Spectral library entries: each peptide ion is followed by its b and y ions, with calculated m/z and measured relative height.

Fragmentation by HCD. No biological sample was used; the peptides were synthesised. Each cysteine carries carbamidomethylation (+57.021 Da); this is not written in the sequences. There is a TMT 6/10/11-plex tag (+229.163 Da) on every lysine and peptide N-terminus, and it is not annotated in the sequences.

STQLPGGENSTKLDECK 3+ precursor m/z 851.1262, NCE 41
- [546.308, 100] b3
- [659.393, 35] b4
- [418.250, 33] b2
- [665.349, 26] y3
- [317.202, 24] b1
- [376.276, 15] y1
- [536.306, 15] y2
- [780.376, 13] y4
- [893.460, 13] y5
- [946.993, 9] y13++
- [870.488, 3] b7
- [999.531, 3] b8
- [625.863, 2] y6++
- [719.902, 2] y8++
- [776.924, 2] y9++
- [813.467, 2] b6
- [898.467, 2] y12++
- [944.015, 2] b14++
- [756.445, 1] b5

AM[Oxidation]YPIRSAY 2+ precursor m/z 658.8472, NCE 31
- [611.306, 100] b3
- [301.207, 78] b1
- [706.388, 78] y6
- [489.276, 57] b6++
- [182.081, 43] y1
- [568.310, 41] b8++
- [869.452, 41] y7
- [821.443, 35] b5
- [448.243, 33] b2
- [253.118, 22] y2
- [532.792, 18] b7++
- [1016.487, 16] y8
- [496.251, 14] y4
- [340.150, 6] y3
- [609.336, 6] y5

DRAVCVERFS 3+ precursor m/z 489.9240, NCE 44
- [416.221, 100] b5++
- [251.153, 64] b2++
- [530.276, 56] b7++
- [345.197, 45] b1
- [538.262, 44] y4
- [797.361, 41] y6
- [409.219, 36] y3
- [637.330, 33] y5
- [465.755, 26] b6++
- [336.206, 24] b4++
- [253.118, 17] y2
- [106.050, 15] y1
- [562.287, 14] y9++
- [286.671, 10] b3++
- [967.467, 10] y8
- [896.429, 9] y7
- [831.434, 6] b5
- [572.335, 5] b3
- [399.184, 3] y6++
- [671.404, 3] b4
- [930.503, 3] b6
- [1059.545, 3] b7

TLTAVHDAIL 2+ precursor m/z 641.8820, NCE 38
- [484.274, 100] b7++
- [519.793, 30] b8++
- [715.455, 26] b5
- [616.387, 20] b4
- [426.761, 17] b6++
- [545.350, 5] b3
- [444.302, 2] b2
- [331.218, 1] b1
- [568.309, 1] y5
- [576.335, 1] b9++

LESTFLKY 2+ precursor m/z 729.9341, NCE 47
- [472.297, 100] b2
- [660.377, 90] b4
- [343.254, 78] b1
- [559.329, 77] b3
- [539.339, 48] y2
- [807.445, 48] b5
- [652.423, 21] y3
- [920.529, 13] b6
- [799.492, 11] y4
- [987.571, 6] y6
- [900.539, 4] y5
- [1116.614, 3] y7

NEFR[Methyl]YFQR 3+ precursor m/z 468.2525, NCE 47
- [175.119, 100] y1
- [344.213, 88] b1
- [473.256, 86] b2
- [613.309, 53] y4
- [450.246, 38] y3
- [395.724, 26] b4++
- [620.324, 25] b3
- [303.178, 17] y2
- [465.751, 7] y6++
- [477.256, 3] b5++
- [392.217, 2] y5++

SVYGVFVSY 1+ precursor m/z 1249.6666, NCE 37
- [636.355, 100] b4
- [317.202, 56] b1
- [416.271, 53] b2
- [735.424, 48] b5
- [579.334, 39] b3
- [882.492, 21] b6
- [981.561, 3] b7
- [269.113, 2] y2

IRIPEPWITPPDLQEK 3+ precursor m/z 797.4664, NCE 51
- [468.297, 100] b6++
- [376.276, 82] y1
- [499.355, 70] b2
- [505.318, 57] y2
- [250.181, 55] b2++
- [343.254, 55] b1
- [419.771, 50] b5++
- [838.535, 39] b5
- [633.377, 29] y3
- [746.461, 25] y4
- [355.250, 16] b4++
- [861.488, 16] y5
- [958.541, 14] y6
- [561.337, 12] b7++
- [253.163, 11] y2++
- [612.439, 11] b3
- [935.588, 7] b6
- [306.723, 5] b3++
- [1121.667, 5] b7
- [709.492, 4] b4
- [1055.593, 4] y7
- [528.300, 2] y7++

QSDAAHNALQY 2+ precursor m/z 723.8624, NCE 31
- [512.754, 100] b8++
- [477.236, 81] b7++
- [702.362, 35] b5
- [569.296, 28] b9++
- [420.214, 27] b6++
- [633.325, 23] b10++
- [560.288, 12] b3
- [839.421, 11] b6
- [953.464, 8] b7
- [631.325, 7] b4
- [1024.501, 7] b8
- [310.140, 5] y2
- [1137.585, 5] b9
- [182.081, 2] y1
- [358.229, 1] b1
- [745.363, 1] y6

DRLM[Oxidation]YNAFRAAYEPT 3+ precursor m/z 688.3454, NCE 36
- [217.118, 100] y2
- [251.153, 10] b2++
- [345.197, 7] b1
- [120.066, 6] y1
- [555.284, 4] b7++
- [923.959, 4] b13++
- [307.695, 2] b3++
- [501.298, 2] b2
- [519.766, 2] b6++
- [954.468, 2] y8
- [381.212, 1] b4++
- [628.818, 1] b8++
- [777.906, 1] b11++
- [1025.505, 1] y9
- [1139.548, 1] y10

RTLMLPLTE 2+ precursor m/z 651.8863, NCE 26
- [578.360, 100] b8++
- [527.836, 76] b7++
- [844.528, 52] b5
- [249.108, 47] y2
- [459.245, 46] y4
- [471.294, 34] b6++
- [1054.664, 24] b7
- [422.767, 22] b5++
- [731.444, 9] b4
- [148.060, 8] y1
- [572.329, 8] y5
- [1155.712, 3] b8
- [366.225, 2] b4++
- [386.271, 2] b1
- [600.403, 2] b3
- [362.192, 1] y3